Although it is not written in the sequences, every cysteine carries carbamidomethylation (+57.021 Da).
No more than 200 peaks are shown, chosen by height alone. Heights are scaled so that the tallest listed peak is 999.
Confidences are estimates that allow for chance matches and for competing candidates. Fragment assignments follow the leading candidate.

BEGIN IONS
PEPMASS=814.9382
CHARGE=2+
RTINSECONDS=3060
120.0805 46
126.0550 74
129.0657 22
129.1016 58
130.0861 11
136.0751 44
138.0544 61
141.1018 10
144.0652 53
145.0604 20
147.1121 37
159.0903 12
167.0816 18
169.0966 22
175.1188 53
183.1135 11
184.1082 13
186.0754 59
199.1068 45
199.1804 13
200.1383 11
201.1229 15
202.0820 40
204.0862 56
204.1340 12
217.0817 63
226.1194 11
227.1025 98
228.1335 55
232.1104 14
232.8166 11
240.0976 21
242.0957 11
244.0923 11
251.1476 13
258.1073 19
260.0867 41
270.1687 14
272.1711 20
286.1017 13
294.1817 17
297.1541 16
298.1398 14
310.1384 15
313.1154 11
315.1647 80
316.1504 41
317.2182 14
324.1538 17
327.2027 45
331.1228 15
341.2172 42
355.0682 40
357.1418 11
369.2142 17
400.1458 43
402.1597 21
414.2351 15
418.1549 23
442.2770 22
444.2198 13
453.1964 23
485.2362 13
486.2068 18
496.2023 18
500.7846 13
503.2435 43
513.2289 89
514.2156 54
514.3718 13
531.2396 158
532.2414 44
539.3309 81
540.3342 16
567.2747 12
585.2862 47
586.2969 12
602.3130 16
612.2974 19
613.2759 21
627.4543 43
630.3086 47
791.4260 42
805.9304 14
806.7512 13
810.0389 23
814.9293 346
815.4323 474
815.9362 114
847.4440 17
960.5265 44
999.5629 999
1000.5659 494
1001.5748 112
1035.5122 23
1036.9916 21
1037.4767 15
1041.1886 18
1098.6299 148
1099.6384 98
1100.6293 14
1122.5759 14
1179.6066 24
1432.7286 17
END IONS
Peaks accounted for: 175.1188 y1 +R, 514.3718 y4 +LLL, 627.4543 y5 +I, 999.5629 y8 +PCD, 1098.6299 y9 +V, 217.0817 b2 +SE, 418.1549 b4 +SN, 531.2396 b5 +L, 630.3086 b6 +V, 286.1017 b3-H2O, 400.1458 b4-H2O, 513.2289 b5-H2O, 514.2156 b5-NH3, 612.2974 b6-H2O, 613.2759 b6-NH3, 503.2435 a5, 602.3130 a6, 805.9304 prec-H2O^2, 200.1383 internal NL-CO, 202.0820 internal SN, 228.1335 internal NL, 297.1541 internal SNL-H2O, 313.1154 internal ESN-H2O, 315.1647 internal SNL, 327.2027 internal NLV, 331.1228 internal ESN, 414.2351 internal SNLV, 532.2414 b5 isotope, 1000.5659 y8 isotope, 1001.5748 y8 2nd isotope, 1099.6384 y9 isotope
Call: SESNLVPCDILLLR
Posterior probability: 0.99
Not ruled out: none
Modifications: only the fixed ones | Molecular formula: C70H121N19O23S | Calculated mass: 1627.8603 Da | Precursor error: +0.9 ppm | Intensity explained: 51% | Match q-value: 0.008

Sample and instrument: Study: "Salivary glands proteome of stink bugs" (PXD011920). Experimental condition: material: salivary glands (mature females); extract: soluble protein, trypsin digest. Protein cleavage by trypsin. Spectra were acquired on Q Exactive Plus.